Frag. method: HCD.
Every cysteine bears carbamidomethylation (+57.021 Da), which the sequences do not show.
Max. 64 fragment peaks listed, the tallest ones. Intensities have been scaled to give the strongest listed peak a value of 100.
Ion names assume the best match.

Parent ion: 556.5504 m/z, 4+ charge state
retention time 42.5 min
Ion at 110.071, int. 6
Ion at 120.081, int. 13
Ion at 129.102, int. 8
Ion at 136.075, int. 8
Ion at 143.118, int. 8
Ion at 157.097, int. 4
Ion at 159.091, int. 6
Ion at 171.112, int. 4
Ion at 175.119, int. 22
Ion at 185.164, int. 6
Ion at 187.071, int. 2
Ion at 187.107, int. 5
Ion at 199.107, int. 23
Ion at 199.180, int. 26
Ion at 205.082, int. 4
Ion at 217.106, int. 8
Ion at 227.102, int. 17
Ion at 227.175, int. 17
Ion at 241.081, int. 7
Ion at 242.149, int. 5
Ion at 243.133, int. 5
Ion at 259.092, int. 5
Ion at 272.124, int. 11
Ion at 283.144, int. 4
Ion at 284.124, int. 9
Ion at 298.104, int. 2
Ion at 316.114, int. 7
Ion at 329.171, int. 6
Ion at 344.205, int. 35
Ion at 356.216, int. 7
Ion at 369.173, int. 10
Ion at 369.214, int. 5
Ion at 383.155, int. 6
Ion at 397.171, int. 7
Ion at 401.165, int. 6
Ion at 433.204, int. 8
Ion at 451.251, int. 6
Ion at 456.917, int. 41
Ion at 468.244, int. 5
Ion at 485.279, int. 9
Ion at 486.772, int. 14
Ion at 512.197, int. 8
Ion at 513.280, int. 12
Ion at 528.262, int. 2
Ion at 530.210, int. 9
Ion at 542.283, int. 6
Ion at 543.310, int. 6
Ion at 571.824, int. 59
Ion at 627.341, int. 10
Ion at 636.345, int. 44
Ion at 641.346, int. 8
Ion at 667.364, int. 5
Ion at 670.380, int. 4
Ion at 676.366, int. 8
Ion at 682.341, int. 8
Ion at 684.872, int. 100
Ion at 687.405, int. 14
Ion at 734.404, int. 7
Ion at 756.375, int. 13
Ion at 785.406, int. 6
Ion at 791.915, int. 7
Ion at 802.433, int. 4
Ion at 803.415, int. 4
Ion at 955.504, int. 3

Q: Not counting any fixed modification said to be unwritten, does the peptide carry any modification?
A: Negative.

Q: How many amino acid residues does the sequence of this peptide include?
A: 20 residues long.

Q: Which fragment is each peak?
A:
m/z 175.12: y1 +R
m/z 687.41: y5
m/z 344.21: y5++
m/z 802.43: y6 +D
m/z 451.25: y7++ +V
m/z 486.77: y8++ +A
m/z 543.31: y9++ +L
m/z 571.82: y10++ +G
m/z 636.35: y11++ +E
m/z 684.87: y12++ +P
m/z 456.92: y12+++
m/z 734.40: y13++ +V
m/z 791.92: y14++ +D
m/z 227.18: b2 +LI
m/z 356.22: b3 +E
m/z 542.28: b5 +EG
m/z 641.35: b6 +V
m/z 756.38: b7 +D
m/z 670.38: y5-NH3
m/z 785.41: y6-NH3
m/z 955.50: y8-NH3
m/z 627.34: y11-H2O++
m/z 676.37: y12-NH3++
m/z 199.18: a2
m/z 129.10: int. GV-CO
m/z 143.12: int. GL-CO
m/z 157.10: int. GV
m/z 171.11: int. GL
m/z 187.07: int. EG
m/z 199.11: int. PE-CO
m/z 227.10: int. PE
m/z 241.08: int. EE-H2O
m/z 242.15: int. GLA
m/z 243.13: int. IE
m/z 259.09: int. EE
m/z 272.12: int. GVD
m/z 284.12: int. PEG
m/z 298.10: int. EEG-H2O
m/z 316.11: int. EEG
m/z 401.17: int. EGVD
m/z 468.24: int. PEGLA
m/z 159.09: imm(W)

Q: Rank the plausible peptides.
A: LIEEGVDVPEGLAVDWIGRR (confidence 99%)